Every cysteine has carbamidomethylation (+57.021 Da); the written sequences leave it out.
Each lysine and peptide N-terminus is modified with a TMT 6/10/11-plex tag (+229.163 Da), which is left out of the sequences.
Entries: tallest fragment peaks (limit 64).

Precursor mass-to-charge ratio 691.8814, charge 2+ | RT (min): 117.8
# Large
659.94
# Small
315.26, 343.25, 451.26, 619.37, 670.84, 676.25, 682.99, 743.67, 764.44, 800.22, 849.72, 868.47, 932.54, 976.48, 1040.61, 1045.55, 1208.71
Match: IM(ox)EAIELYR 0.90
Chemical formula: C59[13C]4H104N13[15N]O18S
Calculated mass: 1381.7478 Da
Precursor mass error: +0.3 ppm
Explained intensity: 9%
Cleavages seen: 4 of 8
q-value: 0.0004
Taxon: Homo sapiens
Interpreted peaks: b6 932.54 | y3 451.26 | prec-H2O++ 682.99 | a1 315.26 | b8 1208.71 | b1 343.25 | b3 619.37

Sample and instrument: The specimen is from Homo sapiens. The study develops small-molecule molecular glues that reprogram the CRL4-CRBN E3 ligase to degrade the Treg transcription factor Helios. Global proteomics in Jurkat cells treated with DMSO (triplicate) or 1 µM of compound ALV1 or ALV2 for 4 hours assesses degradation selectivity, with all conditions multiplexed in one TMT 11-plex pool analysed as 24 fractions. Sample details: run type: fraction series; strain: Jurkat; material: cells; health: T-cell acute lymphoblastic leukemia cell line; time: 4 hours; tmt channels: vehicle (DMSO) x3, ALV1 1 µM, ALV2 1 µM; fraction: 7. Proteins were proteolysed with trypsin. Measured on Orbitrap Fusion Lumos (CID). Fragments were measured at unit resolution, so match them within 0.5 m/z.